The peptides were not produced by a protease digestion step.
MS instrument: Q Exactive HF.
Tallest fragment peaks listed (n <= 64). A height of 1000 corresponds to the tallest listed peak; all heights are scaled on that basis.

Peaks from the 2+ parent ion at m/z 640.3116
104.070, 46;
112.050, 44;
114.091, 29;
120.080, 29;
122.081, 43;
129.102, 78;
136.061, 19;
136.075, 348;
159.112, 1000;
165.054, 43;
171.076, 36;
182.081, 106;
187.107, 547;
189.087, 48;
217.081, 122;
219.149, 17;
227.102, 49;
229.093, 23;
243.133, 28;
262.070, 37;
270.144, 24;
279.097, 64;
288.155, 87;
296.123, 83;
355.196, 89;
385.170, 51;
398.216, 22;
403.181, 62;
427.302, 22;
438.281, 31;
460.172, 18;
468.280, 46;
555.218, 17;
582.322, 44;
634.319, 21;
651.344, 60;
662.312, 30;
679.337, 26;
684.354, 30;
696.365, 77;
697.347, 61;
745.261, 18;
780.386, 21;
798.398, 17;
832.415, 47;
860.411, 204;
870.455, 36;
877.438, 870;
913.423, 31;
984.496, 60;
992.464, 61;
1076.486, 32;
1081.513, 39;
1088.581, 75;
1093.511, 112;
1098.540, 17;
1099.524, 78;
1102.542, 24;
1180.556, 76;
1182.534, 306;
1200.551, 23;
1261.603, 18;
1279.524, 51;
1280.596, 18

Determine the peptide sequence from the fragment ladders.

The precursor has m/z 640.3116 and charge 2+, which gives a neutral mass of 1278.609 Da.

y series read C-terminus first; origin at water plus a proton (19.018):
y1 182.081: +163.063 = Y
y2 296.123: +114.042 = N
y? 651.344: +355.221 = residues left unassigned
y? 780.386: +129.042 = E
y? 877.438: +97.052 = P
y? 992.464: +115.026 = D
y? 1093.511: +101.047 = T
Last y -> MH+ (whole peptide): 186.10 = a gap that could be S + V

b series, N-terminal end first, starting from the mass of a proton (1.007):
b2 187.107: +186.100 = a gap that could be S + V
b3 288.155: +101.048 = T
b4 403.181: +115.026 = D
b? 870.455: +467.274 = residues left unassigned
b? 984.496: +114.041 = N
b? 1098.540: +114.044 = N
Subtracting water and the last b ion from MH+: 163.07 = Y

Given the precursor mass, the b ion at 870.455 and the y ion at 651.344 break bonds that are 241.18 apart: a gap that could be K + L/I

From these steps alone: {186.100}TDPE{241.18}NNY.

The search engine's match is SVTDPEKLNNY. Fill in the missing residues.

186.100: SV, 186.100 by calculation
241.18: KL, 241.179 by calculation
Its calculated mass is 1278.609 Da, and the precursor gives 1278.609.

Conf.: secure
Labelled peaks: [(136.075, "imm(Y)"), (159.112, "a2"), (182.081, "y1"), (187.107, "b2"), (189.087, "TD-CO internal"), (217.081, "TD internal"), (227.102, "PE internal"), (229.093, "NN internal"), (270.144, "b3-H2O"), (279.097, "y2-NH3"), (288.155, "b3"), (296.123, "y2"), (355.196, "PEK internal"), (385.170, "b4-H2O"), (403.181, "b4"), (468.280, "PEKL internal"), (582.322, "PEKLN internal"), (634.319, "y5-NH3"), (651.344, "y5"), (696.365, "PEKLNN internal"), (780.386, "y6"), (860.411, "y7-NH3"), (870.455, "b8"), (877.438, "y7"), (984.496, "b9"), (992.464, "y8"), (1076.486, "y9-NH3"), (1081.513, "b10-NH3"), (1093.511, "y9"), (1098.540, "b10")]